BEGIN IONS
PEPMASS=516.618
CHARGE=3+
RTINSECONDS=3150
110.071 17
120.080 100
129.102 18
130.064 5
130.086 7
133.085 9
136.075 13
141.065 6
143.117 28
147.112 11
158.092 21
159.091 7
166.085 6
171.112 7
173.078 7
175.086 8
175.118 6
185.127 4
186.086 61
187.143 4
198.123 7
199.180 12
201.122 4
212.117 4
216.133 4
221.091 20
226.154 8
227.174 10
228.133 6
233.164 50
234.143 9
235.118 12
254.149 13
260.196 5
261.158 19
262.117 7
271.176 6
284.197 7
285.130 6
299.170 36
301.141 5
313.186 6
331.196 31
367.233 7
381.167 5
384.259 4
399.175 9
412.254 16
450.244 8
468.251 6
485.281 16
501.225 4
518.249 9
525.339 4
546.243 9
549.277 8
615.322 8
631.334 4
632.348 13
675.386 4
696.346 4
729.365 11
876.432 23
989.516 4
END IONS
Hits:
* [+57.0215]-AGLLFIFNFHPSK | 75%
Precursor neutral mass: 1546.832 Da
Marked peaks: y1 (147.112), y2 (234.143), y3 (331.196), y4 (468.251), y5 (615.322), y6 (729.365), y7 (876.432), y8 (989.516), b2 (186.086), b3 (299.170), b4 (412.254), y1-H2O (129.102), y1-NH3 (130.086), y2-H2O (216.133), y3-H2O (313.186), y4-H2O (450.244), a2 (158.092), a3 (271.176), a4 (384.259), internal GL-CO (143.117), internal GL (171.112), internal LL-CO (199.180), internal LL (227.174), internal LF-CO (233.164), internal HP (235.118), internal LF (261.158), internal FN (262.117), internal GLL (284.197), internal NFH (399.175), internal FNFH (546.243), H immonium (110.071), F immonium (120.080)

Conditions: Sample conditions: genotype: wild type. Peptides were generated by digestion with trypsin. Frag. method: HCD.